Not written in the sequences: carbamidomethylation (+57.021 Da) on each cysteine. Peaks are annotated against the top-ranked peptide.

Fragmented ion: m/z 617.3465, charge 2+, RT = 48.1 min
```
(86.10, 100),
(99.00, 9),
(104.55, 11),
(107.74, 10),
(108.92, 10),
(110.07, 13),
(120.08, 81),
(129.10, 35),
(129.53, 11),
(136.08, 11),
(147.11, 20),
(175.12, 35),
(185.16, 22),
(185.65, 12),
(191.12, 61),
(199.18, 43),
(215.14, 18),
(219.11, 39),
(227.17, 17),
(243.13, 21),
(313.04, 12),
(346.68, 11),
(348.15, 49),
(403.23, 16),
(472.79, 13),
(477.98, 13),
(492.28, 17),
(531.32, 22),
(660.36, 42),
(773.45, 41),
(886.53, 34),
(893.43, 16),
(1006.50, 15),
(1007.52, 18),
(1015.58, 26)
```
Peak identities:
175.12 y1
403.23 y3
531.32 y4
660.36 y5
773.45 y6
886.53 y7
1015.58 y8
219.11 b2
348.15 b3
191.12 a2
199.18 int. LL-CO
215.14 int. EL-CO
227.17 int. LL
243.13 int. EL
86.10 imm. L/I
120.08 imm. F
Best hit: FAELLEKIDR
Confidence: very high, 99%
Monoisotopic mass: 1232.6765 Da
Matched intensity: 70%
Bonds covered: 7 of 9
Protein's organism: Aspergillus brasiliensis
Measured neutral mass: 1232.678 Da
Order taken from the database: F1-A2, I8-D9

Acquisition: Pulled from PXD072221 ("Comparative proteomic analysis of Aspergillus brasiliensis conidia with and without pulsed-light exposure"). Origin (species): Aspergillus brasiliensis CBS 101740. Sample conditions: strain: CBS 101740; material: conidia; treatment: pulsed light; dose: 1.24 J/cm2. Peptides were produced with trypsin as the protease. The spectra were recorded on Q Exactive HF.